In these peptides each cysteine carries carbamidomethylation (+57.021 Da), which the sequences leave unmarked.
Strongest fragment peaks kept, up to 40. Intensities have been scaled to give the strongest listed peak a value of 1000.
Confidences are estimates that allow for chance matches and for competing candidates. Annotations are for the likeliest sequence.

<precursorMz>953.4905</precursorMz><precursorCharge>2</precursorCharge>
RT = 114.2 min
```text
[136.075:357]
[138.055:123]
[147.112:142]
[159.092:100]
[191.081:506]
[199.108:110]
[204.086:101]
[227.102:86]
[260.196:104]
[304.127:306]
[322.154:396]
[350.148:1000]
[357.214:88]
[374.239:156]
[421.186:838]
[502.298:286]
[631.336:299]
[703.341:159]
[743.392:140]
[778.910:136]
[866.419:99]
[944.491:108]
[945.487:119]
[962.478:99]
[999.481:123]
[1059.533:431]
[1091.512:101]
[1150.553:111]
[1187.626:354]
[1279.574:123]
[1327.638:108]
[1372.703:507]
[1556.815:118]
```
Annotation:
| m/z | ion |
|---|---|
| 147.112 | y1 |
| 260.196 | y2 |
| 374.239 | y3 |
| 502.298 | y4 |
| 631.336 | y5 |
| 944.491 | y8 |
| 1059.533 | y9 |
| 1187.626 | y10 |
| 1372.703 | y12 |
| 743.392 | y13^2 |
| 1556.815 | y14 |
| 778.910 | y14^2 |
| 350.148 | b2 |
| 421.186 | b3 |
| 962.478 | b8 |
| 1091.512 | b9 |
| 357.214 | y3-NH3 |
| 322.154 | a2 |
| 136.075 | Y immonium |
| 159.092 | W immonium |
| 945.487 | y8 13C |
Rank 1: YWALGQKDEALEQNIK 0.99
PTMs: none | Monoisotopic mass: 1904.9632 Da | Bonds covered: 12 of 15 | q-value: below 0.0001 | Order not shown by the fragments: Y1-W2, G5-Q6, A10-L11

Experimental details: Species listed for the study: Macaca mulatta and Rattus norvegicus. Sample details: material: dorsolateral prefrontal cortex; time: 15.5 years of age; age group: young; extract: heat-stable fraction, total lysate (unenriched). Digestion was done with trypsin. Acquisition instrument: Q Exactive.